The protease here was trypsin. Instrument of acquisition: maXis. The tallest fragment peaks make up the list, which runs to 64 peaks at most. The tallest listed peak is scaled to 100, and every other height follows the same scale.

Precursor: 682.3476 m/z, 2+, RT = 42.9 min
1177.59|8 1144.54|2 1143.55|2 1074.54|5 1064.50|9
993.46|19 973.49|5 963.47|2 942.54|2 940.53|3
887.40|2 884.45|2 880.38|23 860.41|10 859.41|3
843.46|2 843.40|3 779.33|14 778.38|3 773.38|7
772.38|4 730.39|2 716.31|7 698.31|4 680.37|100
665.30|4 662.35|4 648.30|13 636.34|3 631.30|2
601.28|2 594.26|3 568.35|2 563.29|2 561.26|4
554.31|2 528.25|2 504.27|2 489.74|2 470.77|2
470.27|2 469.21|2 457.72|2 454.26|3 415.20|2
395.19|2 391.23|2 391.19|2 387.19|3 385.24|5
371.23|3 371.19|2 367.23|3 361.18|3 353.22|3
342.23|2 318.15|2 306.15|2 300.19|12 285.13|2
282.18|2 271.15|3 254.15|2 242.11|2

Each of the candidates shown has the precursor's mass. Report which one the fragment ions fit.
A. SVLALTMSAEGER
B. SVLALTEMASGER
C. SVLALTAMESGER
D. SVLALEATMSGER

Option A, SVLALTMSAEGER. Series b and y, matched ions: 10 for A, 8 for B, 8 for C and 7 for D.

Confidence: confident, 99%
Ion assignments:
y3 +GER: 361.18
y5 +AE: 561.26
y6 +S: 648.30
y7 +M: 779.33
y8 +T: 880.38
y9 +L: 993.46
y10 +A: 1064.50
y11 +L: 1177.59
b3 +SVL: 300.19
b4 +A: 371.23
b3-H2O: 282.18
b4-H2O: 353.22